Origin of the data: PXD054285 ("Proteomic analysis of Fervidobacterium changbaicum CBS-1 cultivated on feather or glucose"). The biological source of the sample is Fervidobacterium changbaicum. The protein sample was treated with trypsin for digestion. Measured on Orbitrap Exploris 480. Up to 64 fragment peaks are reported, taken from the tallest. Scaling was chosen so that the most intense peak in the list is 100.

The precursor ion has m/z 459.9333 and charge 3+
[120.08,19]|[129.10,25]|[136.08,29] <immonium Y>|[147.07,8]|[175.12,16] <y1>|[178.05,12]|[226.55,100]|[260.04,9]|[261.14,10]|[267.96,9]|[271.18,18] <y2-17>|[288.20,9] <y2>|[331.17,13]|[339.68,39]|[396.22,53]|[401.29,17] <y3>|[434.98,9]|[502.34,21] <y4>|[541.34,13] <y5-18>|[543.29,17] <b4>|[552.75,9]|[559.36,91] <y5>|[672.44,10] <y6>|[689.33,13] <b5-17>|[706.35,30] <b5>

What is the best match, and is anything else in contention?
  KREEYIGTIIR [0.99]

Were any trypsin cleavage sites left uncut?
2, C-terminal to K1 and R2.